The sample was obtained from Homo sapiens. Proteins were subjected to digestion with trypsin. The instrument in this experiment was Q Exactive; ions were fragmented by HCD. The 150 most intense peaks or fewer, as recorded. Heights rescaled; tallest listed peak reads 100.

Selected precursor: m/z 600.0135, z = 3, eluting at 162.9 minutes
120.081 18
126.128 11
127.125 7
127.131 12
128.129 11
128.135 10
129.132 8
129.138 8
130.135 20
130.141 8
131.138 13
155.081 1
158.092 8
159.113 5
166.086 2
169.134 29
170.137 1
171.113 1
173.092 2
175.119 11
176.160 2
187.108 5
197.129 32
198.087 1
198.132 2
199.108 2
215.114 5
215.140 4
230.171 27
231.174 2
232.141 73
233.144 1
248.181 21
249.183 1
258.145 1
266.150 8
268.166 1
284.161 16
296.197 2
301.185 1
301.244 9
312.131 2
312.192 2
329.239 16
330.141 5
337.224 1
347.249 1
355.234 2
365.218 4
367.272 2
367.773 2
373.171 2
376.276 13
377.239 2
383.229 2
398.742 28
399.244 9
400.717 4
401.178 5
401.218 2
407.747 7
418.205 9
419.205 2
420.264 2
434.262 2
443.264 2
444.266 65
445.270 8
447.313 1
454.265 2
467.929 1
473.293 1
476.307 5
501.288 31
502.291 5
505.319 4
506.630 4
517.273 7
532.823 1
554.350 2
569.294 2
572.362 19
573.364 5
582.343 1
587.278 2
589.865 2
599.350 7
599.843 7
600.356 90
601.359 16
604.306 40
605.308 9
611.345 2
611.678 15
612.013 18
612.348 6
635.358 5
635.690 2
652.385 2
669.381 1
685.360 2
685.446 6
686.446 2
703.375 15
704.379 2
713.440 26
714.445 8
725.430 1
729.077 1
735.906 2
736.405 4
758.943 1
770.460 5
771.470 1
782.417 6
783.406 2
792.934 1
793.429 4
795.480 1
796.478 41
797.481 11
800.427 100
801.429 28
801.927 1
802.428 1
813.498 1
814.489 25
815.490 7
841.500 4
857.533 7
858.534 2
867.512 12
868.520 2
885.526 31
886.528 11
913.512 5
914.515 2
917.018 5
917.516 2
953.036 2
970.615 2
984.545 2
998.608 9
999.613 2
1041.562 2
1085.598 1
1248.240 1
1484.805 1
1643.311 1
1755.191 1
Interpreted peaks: y1 (175.119); y2 (232.141); y4 (418.205); y5 (517.273); y6 (604.306); y7 (703.375); y8 (800.427); y8^2 (400.717); y9 (913.512); y10 (984.545); y11 (1085.598); b1 (329.239); b2 (444.266); b3 (501.288); b5 (713.440); b6 (814.489); b7 (885.526); b8 (998.608); y1-17 (158.092); y2-17 (215.114); y3-17 (330.141); y4-17 (401.178); y6-17 (587.278); y7-18 (685.360); y8-18 (782.417); y8-17 (783.406); y14-17^2 (669.381); b4-18 (582.343); b6-18 (796.478); b7-18 (867.512); a1 (301.244); a3 (473.293); a5 (685.446); a7 (857.533); a8 (970.615); internal TA-18 (155.081); internal VS-28 (159.113); internal PV-28 (169.134); internal VA (171.113); internal TA (173.092); internal VS (187.108); internal PV (197.129); internal LT (215.140); internal SVA (258.145); internal PVS-18 (266.150); internal PVS (284.161); internal SVAD (373.171); internal TALP (383.229); internal PVSVA (454.265); internal PVSVAD (569.294); intact tag (230.171); reporter ion (126.128); reporter ion (127.125); reporter ion (127.131); reporter ion (128.129); reporter ion (128.135); reporter ion (129.132); reporter ion (129.138); reporter ion (130.135); reporter ion (130.141); reporter ion (131.138); internal PV-28+i (170.137); internal PV+i (198.132); intact tag+i (231.174); y2+i (233.144); y8^2+i (401.218); y4+i (419.205); b2+i (445.270); b3+i (502.291); y6+i (605.308); a5+i (686.446); y7+i (704.379); b5+i (714.445); b6-18+i (797.481); y8+i (801.429); y8+2i (802.428); b6+i (815.490); a7+i (858.534); b7-18+i (868.520); b7+i (886.528); y9+i (914.515); b8+i (999.613)
Call: (+229.16)-VN(+0.98)GVLTALPVSVADGR - almost certain, 99%
PTMs: a TMT 6/10/11-plex tag on the N-terminus and deamidation on N2
Monoisotopic mass: 1797.0199 Da
Error: -0.7 ppm
Matched intensity: 71%
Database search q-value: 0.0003
From protein: IgGFc-binding protein (FCGBP, Q9Y6R7)
Taxon: Homo sapiens
Order not shown by the fragments: V4-L5, A13-D14